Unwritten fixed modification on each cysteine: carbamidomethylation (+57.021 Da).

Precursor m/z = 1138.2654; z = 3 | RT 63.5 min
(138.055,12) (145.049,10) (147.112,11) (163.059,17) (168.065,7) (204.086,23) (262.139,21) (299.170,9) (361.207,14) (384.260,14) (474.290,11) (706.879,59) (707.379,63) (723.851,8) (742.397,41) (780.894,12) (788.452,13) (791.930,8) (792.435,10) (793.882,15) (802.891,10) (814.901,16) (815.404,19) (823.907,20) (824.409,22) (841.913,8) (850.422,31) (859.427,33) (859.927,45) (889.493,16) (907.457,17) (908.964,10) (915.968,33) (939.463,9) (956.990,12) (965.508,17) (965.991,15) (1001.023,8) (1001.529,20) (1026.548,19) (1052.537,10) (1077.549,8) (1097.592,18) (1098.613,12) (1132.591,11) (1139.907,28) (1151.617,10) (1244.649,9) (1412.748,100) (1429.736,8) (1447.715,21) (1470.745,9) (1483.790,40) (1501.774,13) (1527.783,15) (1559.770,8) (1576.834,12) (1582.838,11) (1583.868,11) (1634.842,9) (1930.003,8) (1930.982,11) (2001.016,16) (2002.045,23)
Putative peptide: ALGGLGSGFASNREELSALVAPAFAHTSQVLVDK - very high
Chemical formula: C151H242N42O48; Calculated mass: 3411.7787 Da; Intensity explained: 68%; Backbone bonds with an ion: 17 of 33; Organism: Homo sapiens
Peak assignments:
  1412.748 y13
  707.379 y13 2+ isotope
  706.879 y13 2+
  859.927 b18 2+ isotope
  742.397 y14 2+
  1483.790 y14
  915.968 b19 2+
  859.427 b18 2+
  850.422 b18-H2O 2+
  824.409 b17 2+ isotope
  262.139 y2
  823.907 b17 2+
  1026.548 y9
  815.404 b17-H2O 2+ isotope
  1097.592 y10
  965.508 b20 2+
  907.457 b19-NH3 2+
  889.493 y8
  2001.016 b21
  814.901 b17-H2O 2+
  361.207 y3
  788.452 y7
  956.990 b20-NH3 2+
  474.290 y4
  1132.591 p-NH3 3+
  1582.838 y15
  147.112 y1
  792.435 y15 2+ isotope
  1244.649 y11
  299.170 b4
  791.930 y15 2+
  723.851 b15 2+
  1559.770 b16
  1001.023 b21 2+
  1930.003 b20

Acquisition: Taxon: Homo sapiens. Acquired with HCD fragmentation.